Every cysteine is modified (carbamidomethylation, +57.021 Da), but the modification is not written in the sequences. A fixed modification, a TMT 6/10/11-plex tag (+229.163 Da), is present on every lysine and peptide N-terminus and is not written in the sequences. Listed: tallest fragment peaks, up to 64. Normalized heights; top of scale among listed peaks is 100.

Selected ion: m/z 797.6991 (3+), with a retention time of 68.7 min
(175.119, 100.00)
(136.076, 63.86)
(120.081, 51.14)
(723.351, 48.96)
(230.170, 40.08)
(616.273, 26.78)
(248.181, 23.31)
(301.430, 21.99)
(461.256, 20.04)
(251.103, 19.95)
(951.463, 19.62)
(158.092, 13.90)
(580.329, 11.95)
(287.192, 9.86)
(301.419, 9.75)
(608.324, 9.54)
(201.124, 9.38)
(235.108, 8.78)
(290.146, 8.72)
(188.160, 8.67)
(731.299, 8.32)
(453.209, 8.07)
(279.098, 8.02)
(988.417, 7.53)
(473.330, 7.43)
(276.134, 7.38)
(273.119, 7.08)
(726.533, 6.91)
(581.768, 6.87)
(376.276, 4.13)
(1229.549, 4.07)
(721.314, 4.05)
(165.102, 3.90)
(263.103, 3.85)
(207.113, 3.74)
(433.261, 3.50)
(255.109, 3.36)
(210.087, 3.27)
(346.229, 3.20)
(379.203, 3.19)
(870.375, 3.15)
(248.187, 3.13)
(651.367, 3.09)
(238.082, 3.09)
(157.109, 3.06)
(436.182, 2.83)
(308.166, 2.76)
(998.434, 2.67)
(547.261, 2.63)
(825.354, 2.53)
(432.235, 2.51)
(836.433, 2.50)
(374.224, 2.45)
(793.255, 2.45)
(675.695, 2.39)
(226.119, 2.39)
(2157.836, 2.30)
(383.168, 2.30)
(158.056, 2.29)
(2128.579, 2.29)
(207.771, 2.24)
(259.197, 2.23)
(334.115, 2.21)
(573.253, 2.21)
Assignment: GSSFDLDYDFQRDYYDR (0.99)
Modifications: only the fixed ones; Elemental formula: C104[13C]4H148N25[15N]O36; Explained intensity: 78%; Species: Mus musculus; Residues whose order the peaks leave open: Y8-D9, F10-R12
Peak annotations:
* 120.081 = F immonium
* 136.076 = Y immonium
* 157.109 = y1-H2O
* 158.092 = y1-NH3
* 175.119 = y1
* 207.113 = int. SF-CO
* 230.170 = cleaved tag
* 235.108 = int. SF
* 251.103 = int. DY-CO
* 259.197 = a1
* 263.103 = int. FD
* 273.119 = y2-NH3
* 276.134 = int. FQ
* 279.098 = int. DY
* 287.192 = b1
* 290.146 = y2
* 346.229 = a2
* 374.224 = b2
* 432.235 = int. FQR
* 433.261 = a3
* 436.182 = y3-NH3
* 453.209 = y3
* 461.256 = b3
* 547.261 = int. DFQR
* 573.253 = y8-NH3²⁺
* 580.329 = a4
* 581.768 = y8²⁺
* 608.324 = b4
* 616.273 = y4
* 723.351 = b5
* 731.299 = y5
* 836.433 = b6
* 870.375 = y6-NH3
* 951.463 = b7
* 998.434 = y7-NH3
* 1229.549 = b9

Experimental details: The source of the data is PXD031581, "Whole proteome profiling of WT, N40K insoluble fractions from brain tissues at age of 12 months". Sample source (organism): Mus musculus. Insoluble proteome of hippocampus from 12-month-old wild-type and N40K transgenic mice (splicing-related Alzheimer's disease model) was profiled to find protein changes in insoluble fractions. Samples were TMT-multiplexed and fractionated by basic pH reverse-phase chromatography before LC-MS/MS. Experimental condition: run type: fraction series; material: hippocampus; time: 12 months of age; extract: RIPA-insoluble fraction (8 M urea, 2% SDS); tmt mix: wild type and N40K transgenic; fraction: 34. Protein cleavage by trypsin. Acquired on Q Exactive HF with HCD.